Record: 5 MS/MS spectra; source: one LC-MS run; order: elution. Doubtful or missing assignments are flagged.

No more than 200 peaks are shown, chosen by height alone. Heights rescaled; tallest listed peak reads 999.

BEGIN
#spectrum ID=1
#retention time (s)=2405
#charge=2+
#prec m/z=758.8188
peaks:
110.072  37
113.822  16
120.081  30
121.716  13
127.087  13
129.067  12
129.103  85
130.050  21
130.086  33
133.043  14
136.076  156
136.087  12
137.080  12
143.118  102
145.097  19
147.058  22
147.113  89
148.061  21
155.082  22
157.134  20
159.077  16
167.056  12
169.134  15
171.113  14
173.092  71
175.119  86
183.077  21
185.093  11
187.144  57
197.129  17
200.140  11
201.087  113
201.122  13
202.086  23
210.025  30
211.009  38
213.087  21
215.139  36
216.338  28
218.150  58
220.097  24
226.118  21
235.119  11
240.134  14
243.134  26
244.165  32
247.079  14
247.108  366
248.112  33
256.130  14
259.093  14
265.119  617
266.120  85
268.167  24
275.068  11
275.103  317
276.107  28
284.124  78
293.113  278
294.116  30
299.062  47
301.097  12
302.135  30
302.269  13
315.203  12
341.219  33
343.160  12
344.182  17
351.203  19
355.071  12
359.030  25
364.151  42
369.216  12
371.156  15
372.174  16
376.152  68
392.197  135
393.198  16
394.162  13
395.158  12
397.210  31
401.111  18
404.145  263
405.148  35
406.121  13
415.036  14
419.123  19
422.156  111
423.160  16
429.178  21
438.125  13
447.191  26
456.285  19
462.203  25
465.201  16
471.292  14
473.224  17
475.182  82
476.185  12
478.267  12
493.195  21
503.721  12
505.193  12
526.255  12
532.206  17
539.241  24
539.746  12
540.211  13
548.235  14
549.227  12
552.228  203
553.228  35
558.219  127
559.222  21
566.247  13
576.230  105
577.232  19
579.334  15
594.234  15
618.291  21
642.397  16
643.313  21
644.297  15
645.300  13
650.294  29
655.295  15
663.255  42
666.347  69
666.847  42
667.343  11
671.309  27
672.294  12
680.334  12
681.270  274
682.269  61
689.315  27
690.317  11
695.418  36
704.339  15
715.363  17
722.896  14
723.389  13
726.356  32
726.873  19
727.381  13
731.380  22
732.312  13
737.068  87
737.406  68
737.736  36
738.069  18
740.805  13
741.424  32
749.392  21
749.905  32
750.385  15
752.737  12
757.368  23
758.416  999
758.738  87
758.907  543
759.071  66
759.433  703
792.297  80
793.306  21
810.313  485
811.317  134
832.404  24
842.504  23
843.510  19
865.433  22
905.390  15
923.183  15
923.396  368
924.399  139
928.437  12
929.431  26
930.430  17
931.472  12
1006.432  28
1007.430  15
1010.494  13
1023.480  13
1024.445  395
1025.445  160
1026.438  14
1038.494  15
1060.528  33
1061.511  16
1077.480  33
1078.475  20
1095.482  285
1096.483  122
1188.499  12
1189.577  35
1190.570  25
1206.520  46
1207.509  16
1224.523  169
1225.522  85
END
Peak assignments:
y1-H2O 129.103
y1-NH3 130.086
immonium C(cam) 133.043
immonium Y 136.076
immonium Y isotope 137.080
int(AT-CO) 145.097
y1 147.113
int(AT-H2O) 155.082
int(AT) 173.092
int(EA-H2O) 183.077
int(TL-CO) 187.144
int(TL-H2O) 197.129
y2-H2O 200.140
int(EA) 201.087
y2-NH3 201.122
int(TL) 215.139
y2 218.150
int(LE) 243.134
int(EE) 259.093
a2 265.119
a2 isotope 266.120
b2-H2O 275.103
b2-H2O isotope 276.107
int(EAT-H2O) 284.124
b2 293.113
b2 isotope 294.116
int(EAT) 302.135
int(TLE) 344.182
int(YEA) 364.151
int(LEE) 372.174
y3 392.197
y3 isotope 393.198
a3 394.162
int(EEC(cam)-H2O) 401.111
b3-H2O 404.145
b3-H2O isotope 405.148
int(C(cam)C(pam)A) 406.121
int(EEC(cam)) 419.123
b3 422.156
b3 isotope 423.160
y7²⁺ 462.203
a4 465.201
int(TLEE) 473.224
b4-H2O 475.182
b4-H2O isotope 476.185
b4 493.195
y8-H2O²⁺ 503.721
int(LEEC(cam)) 532.206
y9-H2O²⁺ 539.241
y9-H2O²⁺ isotope 539.746
y4 552.228
y4 isotope 553.228
b5-H2O 576.230
b5-H2O isotope 577.232
y5-H2O 663.255
y5 681.270
y5 isotope 682.269
b6-H2O 689.315
b6-H2O isotope 690.317
y6-H2O 792.297
y6-H2O isotope 793.306
y6 810.313
y6 isotope 811.317
y7-H2O 905.390
y7 923.396
y7 isotope 924.399
y8-H2O 1006.432
y8-H2O isotope 1007.430
y8 1024.445
y8 isotope 1025.445
y9-H2O 1077.480
y9-H2O isotope 1078.475
y9 1095.482
y9 isotope 1096.483
y10-H2O 1206.520
y10-NH3 1207.509
y10 1224.523
y10 isotope 1225.522
Leading candidate: EYEATLEEC(cam)C(pam)AK
How sure: 90%
PTMs: carbamidomethylation on C9 and propionamide on C10
Mass error: +0.6 ppm
Bond coverage: 10 of 11
Protein's organism: Bos taurus
Neutral mass: 1515.623 Da

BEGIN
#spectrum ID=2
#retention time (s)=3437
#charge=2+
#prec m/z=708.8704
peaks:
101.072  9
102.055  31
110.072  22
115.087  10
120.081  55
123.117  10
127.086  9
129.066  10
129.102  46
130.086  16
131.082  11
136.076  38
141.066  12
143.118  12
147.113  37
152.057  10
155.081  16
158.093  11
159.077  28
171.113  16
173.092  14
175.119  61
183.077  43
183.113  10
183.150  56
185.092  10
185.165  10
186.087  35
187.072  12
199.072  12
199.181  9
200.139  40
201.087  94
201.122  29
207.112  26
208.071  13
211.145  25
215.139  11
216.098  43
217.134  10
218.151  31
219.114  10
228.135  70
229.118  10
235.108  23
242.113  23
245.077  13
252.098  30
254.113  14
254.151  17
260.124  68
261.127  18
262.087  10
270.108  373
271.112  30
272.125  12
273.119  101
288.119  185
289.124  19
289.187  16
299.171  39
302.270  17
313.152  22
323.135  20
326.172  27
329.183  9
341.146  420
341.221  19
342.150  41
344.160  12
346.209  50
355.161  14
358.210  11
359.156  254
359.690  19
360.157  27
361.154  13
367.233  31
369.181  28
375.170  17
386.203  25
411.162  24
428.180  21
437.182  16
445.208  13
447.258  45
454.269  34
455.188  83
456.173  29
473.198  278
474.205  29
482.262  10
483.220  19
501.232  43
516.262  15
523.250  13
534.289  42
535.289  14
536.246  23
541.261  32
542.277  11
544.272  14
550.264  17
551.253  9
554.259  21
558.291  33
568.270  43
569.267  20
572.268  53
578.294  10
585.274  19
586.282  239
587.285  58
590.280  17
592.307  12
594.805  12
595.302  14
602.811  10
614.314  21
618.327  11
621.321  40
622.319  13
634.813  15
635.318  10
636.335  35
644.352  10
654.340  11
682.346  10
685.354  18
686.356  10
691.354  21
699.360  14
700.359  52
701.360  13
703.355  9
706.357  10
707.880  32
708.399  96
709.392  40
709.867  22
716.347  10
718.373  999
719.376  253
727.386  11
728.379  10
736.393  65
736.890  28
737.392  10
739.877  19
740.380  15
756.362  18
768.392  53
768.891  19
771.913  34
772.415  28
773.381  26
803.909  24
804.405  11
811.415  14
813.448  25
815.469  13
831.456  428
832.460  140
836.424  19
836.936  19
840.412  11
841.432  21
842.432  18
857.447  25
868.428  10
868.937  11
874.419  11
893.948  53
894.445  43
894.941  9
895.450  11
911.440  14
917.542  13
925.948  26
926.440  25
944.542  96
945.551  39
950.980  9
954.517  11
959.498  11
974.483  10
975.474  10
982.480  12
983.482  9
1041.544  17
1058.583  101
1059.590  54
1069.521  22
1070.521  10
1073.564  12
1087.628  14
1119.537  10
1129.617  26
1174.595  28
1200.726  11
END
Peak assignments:
int(GA-CO) 101.072
a1 102.055
int(GA) 129.066
y1-H2O 129.102
y1-NH3 130.086
int(AS-CO) 131.082
int(AS-H2O) 141.066
y1 147.113
int(AN-CO) 158.093
int(AS) 159.077
a2 173.092
b2-H2O 183.077
int(IP-CO) 183.150
int(PS) 185.092
int(AN) 186.087
y2-H2O 200.139
b2 201.087
y2-NH3 201.122
int(IP) 211.145
y2 218.151
int(NI) 228.135
int(PSS-H2O) 254.113
a3 260.124
a3 isotope 261.127
b3-H2O 270.108
b3-H2O isotope 271.112
int(PSS) 272.125
int(SAN) 273.119
b3 288.119
b3 isotope 289.124
y3 289.187
int(ANI) 299.171
y4-NH3 329.183
b4-H2O 341.146
int(NII) 341.221
b4-H2O isotope 342.150
y4 346.209
b4 359.156
y8²⁺ 359.690
b4 isotope 360.157
int(SANI) 386.203
y5 447.258
b5-H2O 455.188
b5-NH3 456.173
b5 473.198
b5 isotope 474.205
int(PSSTGA) 501.232
y6 534.289
y6 isotope 535.289
a6 558.291
b6-H2O 568.270
b6 586.282
b6 isotope 587.285
y7 621.321
y7 isotope 622.319
y14²⁺ 644.352
b7-NH3 682.346
precursor-NH3²⁺ 700.359
y8 718.373
y8 isotope 719.376
y9-H2O 813.448
y9 831.456
y9 isotope 832.460
y10 944.542
y10 isotope 945.551
y11 1058.583
y11 isotope 1059.590
y12 1129.617
Leading candidate: (fo)-TASANIIPSSTGAAK
How sure: 90%
PTMs: formylation on the N-terminus
Mass error: +0.4 ppm
Bond coverage: 14 of 14
Protein's organism: Ectocarpus siliculosus
Neutral mass: 1415.726 Da

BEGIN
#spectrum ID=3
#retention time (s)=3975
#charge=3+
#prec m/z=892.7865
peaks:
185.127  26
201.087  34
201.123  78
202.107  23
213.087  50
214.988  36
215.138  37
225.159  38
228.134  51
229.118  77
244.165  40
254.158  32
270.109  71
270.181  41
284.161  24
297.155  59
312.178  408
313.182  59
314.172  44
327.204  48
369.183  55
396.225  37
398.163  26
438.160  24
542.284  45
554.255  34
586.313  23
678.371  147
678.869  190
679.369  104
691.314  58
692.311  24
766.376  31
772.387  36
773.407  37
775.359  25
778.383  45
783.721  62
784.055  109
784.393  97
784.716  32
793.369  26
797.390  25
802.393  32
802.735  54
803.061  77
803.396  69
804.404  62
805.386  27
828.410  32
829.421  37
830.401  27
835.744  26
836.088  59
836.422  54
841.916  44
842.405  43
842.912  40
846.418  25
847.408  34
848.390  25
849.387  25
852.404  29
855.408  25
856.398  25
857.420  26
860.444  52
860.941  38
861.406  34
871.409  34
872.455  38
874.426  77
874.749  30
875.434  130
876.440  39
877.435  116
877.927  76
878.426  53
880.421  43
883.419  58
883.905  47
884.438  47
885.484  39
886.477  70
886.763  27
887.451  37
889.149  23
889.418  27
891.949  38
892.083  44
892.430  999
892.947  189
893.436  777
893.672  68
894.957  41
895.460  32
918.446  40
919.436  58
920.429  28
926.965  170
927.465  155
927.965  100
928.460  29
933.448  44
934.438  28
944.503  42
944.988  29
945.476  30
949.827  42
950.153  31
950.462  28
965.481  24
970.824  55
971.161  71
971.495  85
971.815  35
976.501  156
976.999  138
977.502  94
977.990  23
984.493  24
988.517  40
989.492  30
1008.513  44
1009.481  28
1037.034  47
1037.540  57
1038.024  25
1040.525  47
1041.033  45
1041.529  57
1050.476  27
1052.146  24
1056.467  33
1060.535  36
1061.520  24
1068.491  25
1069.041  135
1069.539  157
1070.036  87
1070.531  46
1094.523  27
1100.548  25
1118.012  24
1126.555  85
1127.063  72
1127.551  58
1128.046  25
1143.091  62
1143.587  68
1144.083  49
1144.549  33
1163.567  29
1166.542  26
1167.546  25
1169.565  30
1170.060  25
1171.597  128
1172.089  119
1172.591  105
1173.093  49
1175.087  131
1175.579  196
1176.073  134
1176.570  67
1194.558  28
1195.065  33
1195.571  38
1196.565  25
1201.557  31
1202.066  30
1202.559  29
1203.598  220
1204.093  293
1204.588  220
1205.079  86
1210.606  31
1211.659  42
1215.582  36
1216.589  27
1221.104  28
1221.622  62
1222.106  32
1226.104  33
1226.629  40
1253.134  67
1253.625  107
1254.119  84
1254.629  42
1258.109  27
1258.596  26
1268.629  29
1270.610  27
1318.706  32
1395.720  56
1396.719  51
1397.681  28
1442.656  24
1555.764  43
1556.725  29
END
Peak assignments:
int(GPD) 270.109
b3 270.181
y2 312.178
y2 isotope 313.182
b4 327.204
y5 691.314
y5 isotope 692.311
y21³⁺ 802.735
y13²⁺ 841.916
y7-H2O 857.420
y7 875.434
y7 isotope 876.440
y14²⁺ 877.435
precursor-NH3³⁺ 886.763
y15-NH3²⁺ 918.446
y15²⁺ 926.965
y15²⁺ isotope 927.465
y15²⁺ 2nd isotope 927.965
y15²⁺ 3rd isotope 928.460
y16-CH4SO²⁺ 944.503
y16²⁺ 976.501
y16²⁺ isotope 976.999
y16²⁺ 2nd isotope 977.502
b19-NH3²⁺ 984.493
y8 988.517
y17²⁺ 1040.525
y17²⁺ isotope 1041.033
y17²⁺ 2nd isotope 1041.529
y18-NH3²⁺ 1060.535
y18²⁺ 1069.041
y18²⁺ isotope 1069.539
y18²⁺ 2nd isotope 1070.036
y18²⁺ 3rd isotope 1070.531
y19²⁺ 1126.555
y19²⁺ isotope 1127.063
y21-CH4SO²⁺ 1171.597
y21-CH4SO²⁺ isotope 1172.089
y21-CH4SO²⁺ 2nd isotope 1172.591
y21-CH4SO²⁺ 3rd isotope 1173.093
y20²⁺ 1175.087
y20²⁺ isotope 1175.579
y20²⁺ 2nd isotope 1176.073
y20²⁺ 3rd isotope 1176.570
y21²⁺ 1203.598
y21²⁺ isotope 1204.093
y21²⁺ 2nd isotope 1204.588
y21²⁺ 3rd isotope 1205.079
y22²⁺ 1253.134
Leading candidate: AVVGPDGQVVARPMM(ox)YLALTYDHR as its M+1 isotope
How sure: 55%
Next best: AVVGPDGQVVARPM(ox)MYLALTYDHR as its M+1 isotope (confidence 40%)
Same sequence; the site is what is uncertain.
Protein's organism: Ectocarpus siliculosus
Neutral mass: 2675.338 Da (M+1 peak)

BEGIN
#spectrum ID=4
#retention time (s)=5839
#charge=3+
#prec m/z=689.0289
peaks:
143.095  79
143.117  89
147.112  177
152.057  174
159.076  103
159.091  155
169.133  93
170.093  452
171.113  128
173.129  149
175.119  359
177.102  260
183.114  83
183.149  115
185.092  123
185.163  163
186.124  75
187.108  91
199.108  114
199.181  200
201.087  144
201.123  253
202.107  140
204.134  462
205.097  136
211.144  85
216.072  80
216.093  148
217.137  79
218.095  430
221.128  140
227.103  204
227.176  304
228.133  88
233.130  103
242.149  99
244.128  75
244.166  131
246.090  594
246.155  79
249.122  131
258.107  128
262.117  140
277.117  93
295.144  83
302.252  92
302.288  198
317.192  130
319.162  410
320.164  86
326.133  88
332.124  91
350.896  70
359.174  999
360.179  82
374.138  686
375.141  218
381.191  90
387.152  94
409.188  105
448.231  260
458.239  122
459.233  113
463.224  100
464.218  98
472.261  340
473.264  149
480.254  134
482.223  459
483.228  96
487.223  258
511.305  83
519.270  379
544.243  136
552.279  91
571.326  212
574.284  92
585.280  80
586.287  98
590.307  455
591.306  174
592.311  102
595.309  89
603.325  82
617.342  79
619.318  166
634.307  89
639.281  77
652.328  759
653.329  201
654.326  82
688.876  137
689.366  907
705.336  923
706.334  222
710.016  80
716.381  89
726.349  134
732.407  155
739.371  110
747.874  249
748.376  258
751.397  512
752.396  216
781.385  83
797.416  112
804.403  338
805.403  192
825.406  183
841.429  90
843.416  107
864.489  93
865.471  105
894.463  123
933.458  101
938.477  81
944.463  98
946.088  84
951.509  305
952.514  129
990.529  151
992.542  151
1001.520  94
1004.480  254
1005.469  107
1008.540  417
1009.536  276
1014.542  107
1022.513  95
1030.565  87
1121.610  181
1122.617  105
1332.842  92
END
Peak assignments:
y1 147.112
y2-H2O 186.124
y2-NH3 187.108
y2 204.134
a2 218.095
b2 246.090
y3 319.162
y3 isotope 320.164
b3 359.174
b3 isotope 360.179
int(PEM(ox)) 374.138
int(PEM(ox)) isotope 375.141
b4 472.261
b4 isotope 473.264
y4 482.223
y4 isotope 483.228
int(PEM(ox)I) 487.223
int(PEM(ox)IG) 544.243
b5 571.326
y5 595.309
y6 652.328
y6 isotope 653.329
y14-NH3²⁺ 739.371
y14²⁺ 747.874
y14²⁺ isotope 748.376
y7 751.397
y7 isotope 752.396
b7 797.416
y8 864.489
b8 944.463
y9 951.509
y9 isotope 952.514
y10-H2O 990.529
y10 1008.540
y10 isotope 1009.536
y11 1121.610
y11 isotope 1122.617
Leading candidate: NMLIVPEM(ox)IGSIVGIYN(deam)GK
How sure: 90%
Next best: NMLIVP(ox)EMIGSIVGIYN(deam)GK (confidence 5%)
Same sequence; the site is what is uncertain.
PTMs: oxidation on M8 and deamidation on N17
Mass error: +0.6 ppm
Bond coverage: 16 of 18
Protein's organism: Ectocarpus siliculosus
Neutral mass: 2064.065 Da

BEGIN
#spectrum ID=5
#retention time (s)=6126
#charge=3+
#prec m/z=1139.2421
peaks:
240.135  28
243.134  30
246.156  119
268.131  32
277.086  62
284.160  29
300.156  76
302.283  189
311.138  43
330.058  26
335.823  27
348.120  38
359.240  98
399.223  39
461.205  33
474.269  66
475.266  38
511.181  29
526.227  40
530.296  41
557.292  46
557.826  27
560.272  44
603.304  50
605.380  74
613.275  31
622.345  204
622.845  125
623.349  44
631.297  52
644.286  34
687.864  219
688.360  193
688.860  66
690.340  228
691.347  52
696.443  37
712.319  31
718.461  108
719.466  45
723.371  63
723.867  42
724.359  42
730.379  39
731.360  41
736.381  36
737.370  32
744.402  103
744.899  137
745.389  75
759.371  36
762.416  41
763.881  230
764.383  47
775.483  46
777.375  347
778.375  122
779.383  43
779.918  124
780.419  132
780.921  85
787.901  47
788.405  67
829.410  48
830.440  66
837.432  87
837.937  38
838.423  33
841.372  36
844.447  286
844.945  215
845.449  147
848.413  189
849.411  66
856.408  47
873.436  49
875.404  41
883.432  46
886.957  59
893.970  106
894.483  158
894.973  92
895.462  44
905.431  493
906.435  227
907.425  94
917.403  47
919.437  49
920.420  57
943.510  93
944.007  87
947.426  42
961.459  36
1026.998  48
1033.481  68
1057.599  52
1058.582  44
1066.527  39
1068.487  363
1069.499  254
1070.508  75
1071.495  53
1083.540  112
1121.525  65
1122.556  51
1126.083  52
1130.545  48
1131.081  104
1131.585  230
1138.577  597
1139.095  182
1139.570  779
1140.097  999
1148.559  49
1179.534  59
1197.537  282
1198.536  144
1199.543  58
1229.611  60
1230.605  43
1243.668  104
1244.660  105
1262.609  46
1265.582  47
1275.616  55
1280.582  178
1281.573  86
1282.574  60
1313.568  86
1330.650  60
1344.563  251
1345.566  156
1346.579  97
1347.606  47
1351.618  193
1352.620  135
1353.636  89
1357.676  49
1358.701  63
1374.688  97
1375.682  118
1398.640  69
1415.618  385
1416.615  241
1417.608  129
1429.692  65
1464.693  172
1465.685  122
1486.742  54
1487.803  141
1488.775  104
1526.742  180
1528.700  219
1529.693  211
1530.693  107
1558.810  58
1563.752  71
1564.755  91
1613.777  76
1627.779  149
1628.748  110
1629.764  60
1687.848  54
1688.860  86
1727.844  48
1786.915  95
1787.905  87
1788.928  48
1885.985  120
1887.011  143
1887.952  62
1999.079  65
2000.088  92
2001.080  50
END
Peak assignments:
y2 246.156
int(M(ox)E) 277.086
int(AEV) 300.156
int(AM(ox)E) 348.120
y3 359.240
int(AEVV) 399.223
int(LAM(ox)E) 461.205
y4 474.269
b12²⁺ 557.826
y5 603.304
b6 605.380
b13²⁺ 622.345
b13²⁺ isotope 622.845
b13²⁺ 2nd isotope 623.349
b14²⁺ 687.864
b14²⁺ isotope 688.360
b14²⁺ 2nd isotope 688.860
y6 690.340
y6 isotope 691.347
b7 718.461
b7 isotope 719.466
b15²⁺ 744.402
b15²⁺ isotope 744.899
y7-H2O 759.371
b8 775.483
y7 777.375
y7 isotope 778.375
y7 2nd isotope 779.383
b16²⁺ 779.918
b16²⁺ isotope 780.419
b16²⁺ 2nd isotope 780.921
b17²⁺ 844.447
b17²⁺ isotope 844.945
b17²⁺ 2nd isotope 845.449
y8 848.413
y8 isotope 849.411
b18²⁺ 893.970
y9 905.431
y9 isotope 906.435
y17-H2O²⁺ 919.437
b19²⁺ 943.510
b19²⁺ isotope 944.007
b11 1057.599
y10 1068.487
y10 isotope 1069.499
y10 2nd isotope 1070.508
precursor³⁺ 1138.577
y11-H2O 1179.534
y11 1197.537
y11 isotope 1198.536
y11 2nd isotope 1199.543
b13 1243.668
y24-H2O²⁺ 1262.609
y12-CH4SO 1280.582
y12 1344.563
y12 isotope 1345.566
y12 2nd isotope 1346.579
y13-CH4SO 1351.618
y13-CH4SO isotope 1352.620
b14-NH3 1357.676
y13 1415.618
y13 isotope 1416.615
y13 2nd isotope 1417.608
y14-CH4SO 1464.693
y14-CH4SO isotope 1465.685
b15 1487.803
y14 1528.700
y14 isotope 1529.693
y14 2nd isotope 1530.693
b16 1558.810
y15 1627.779
b18 1786.915
b18 isotope 1787.905
b19 1885.985
b20 1999.079
b20 isotope 2000.088
b20 2nd isotope 2001.080
Leading candidate: ILGAHILGPNAGEMIAEVVLAM(ox)EYGASSEDIAR as its M+2 isotope
How sure: 99%
PTMs: oxidation on M22
Bond coverage: 24 of 32
Protein's organism: Ectocarpus siliculosus
Neutral mass: 3414.704 Da (M+2 peak)

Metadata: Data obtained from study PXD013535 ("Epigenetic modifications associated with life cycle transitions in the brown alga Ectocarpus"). The sample material stems from Ectocarpus siliculosus. The sample: strain: Ec32; material: histones from isolated nuclei; extract: acid-extracted histones, SDS-PAGE gel band, protease digest. The protease here was trypsin. Setup: Q Exactive HF-X, HCD.